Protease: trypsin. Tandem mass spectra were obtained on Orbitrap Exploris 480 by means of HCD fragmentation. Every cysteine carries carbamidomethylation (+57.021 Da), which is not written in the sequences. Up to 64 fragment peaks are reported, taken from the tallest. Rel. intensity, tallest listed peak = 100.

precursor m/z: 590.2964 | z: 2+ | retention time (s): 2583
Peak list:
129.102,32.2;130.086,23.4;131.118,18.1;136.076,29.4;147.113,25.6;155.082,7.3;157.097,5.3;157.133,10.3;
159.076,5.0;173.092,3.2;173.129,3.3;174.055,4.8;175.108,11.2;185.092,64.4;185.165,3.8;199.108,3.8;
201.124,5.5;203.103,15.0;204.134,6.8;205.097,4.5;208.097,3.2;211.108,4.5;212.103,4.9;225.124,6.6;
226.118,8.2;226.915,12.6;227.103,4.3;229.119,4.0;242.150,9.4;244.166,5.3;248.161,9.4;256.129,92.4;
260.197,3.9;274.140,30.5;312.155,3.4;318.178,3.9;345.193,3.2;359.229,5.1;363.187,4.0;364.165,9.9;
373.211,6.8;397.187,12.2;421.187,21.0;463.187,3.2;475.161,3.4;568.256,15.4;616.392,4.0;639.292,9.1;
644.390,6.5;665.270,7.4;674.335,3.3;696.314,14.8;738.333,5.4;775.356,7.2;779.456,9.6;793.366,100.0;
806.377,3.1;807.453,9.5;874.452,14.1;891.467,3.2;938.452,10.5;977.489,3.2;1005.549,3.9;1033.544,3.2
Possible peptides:
  TTAIPGAFGCGK (prob. 99%)
Modified residues: only the fixed ones; Elemental formula: C51H82N14O16S; Theoretical neutral mass: 1178.5754 Da; Matched intensity: 64%; Neutral mass: 1178.578 Da
What each peak is: 147.113 y1 | 204.134 y2 | 364.165 y3 | 421.187 y4 | 568.256 y5 | 639.292 y6 | 696.314 y7 | 793.366 y8 | 397.187 y8^2+ | 977.489 y10 | 203.103 b2 | 274.140 b3 | 129.102 y1-H2O | 130.086 y1-NH3 | 185.092 b2-H2O | 256.129 b3-H2O | 175.108 a2 | 155.082 int PG | 173.092 int TA | 205.097 int FG | 226.118 int PGA